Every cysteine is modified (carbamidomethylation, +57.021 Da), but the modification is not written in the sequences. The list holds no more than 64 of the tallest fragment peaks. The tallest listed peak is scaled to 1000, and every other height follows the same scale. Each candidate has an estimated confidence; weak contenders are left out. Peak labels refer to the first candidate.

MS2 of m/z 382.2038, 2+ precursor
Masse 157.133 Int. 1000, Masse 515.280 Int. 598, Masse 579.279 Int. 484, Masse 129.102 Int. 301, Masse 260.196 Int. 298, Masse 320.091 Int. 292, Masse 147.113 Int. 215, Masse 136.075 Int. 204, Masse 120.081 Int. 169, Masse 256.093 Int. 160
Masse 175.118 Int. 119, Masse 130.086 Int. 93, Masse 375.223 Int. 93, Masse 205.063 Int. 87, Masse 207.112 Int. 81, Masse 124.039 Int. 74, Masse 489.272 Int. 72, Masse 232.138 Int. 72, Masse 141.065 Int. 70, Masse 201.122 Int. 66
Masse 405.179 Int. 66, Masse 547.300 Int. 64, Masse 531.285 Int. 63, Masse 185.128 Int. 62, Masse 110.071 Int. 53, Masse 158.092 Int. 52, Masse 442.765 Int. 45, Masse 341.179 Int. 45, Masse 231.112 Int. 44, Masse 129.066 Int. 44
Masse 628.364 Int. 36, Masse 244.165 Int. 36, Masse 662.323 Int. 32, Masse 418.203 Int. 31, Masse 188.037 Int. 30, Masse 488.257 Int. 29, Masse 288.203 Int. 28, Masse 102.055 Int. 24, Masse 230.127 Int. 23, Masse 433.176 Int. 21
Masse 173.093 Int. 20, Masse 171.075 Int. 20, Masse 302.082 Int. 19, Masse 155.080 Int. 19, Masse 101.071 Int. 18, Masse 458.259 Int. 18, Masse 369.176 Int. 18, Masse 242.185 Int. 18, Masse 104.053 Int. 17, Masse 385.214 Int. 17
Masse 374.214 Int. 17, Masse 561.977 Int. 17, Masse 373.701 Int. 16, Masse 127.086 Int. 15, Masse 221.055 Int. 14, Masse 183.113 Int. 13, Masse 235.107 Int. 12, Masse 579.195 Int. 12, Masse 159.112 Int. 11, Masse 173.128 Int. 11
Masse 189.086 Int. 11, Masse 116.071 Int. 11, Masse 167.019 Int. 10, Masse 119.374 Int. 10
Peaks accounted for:
y1 147.113
y2 260.196
y3 375.223
y5 579.279
b2 185.128
y1-H2O 129.102
y1-NH3 130.086
y2-H2O 242.185
y4-CH4SO 458.259
y5-CH4SO 515.280
y6-CH4SO 628.364
a2 157.133
GM[Oxidation]D internal 320.091
IGM[Oxidation]D internal 433.176
imm M 104.053
Shortlist: {"AIGM[Oxidation]DLK": "95%"}
Modifications: oxidation on M4; Theoretical neutral mass: 762.3946 Da; Precursor mass error: -2.0 ppm; Explained intensity: 62%; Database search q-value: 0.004; Protein match: Glutamate dehydrogenase (HMPREF9195_02299, A0AA87NKC4); Stretches of unproven order: A1-I2, G3-M4

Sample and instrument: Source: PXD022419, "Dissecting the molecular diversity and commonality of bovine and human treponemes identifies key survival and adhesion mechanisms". Sample details: material: cell pellet. Enzyme: trypsin. Instrument of acquisition: Q Exactive.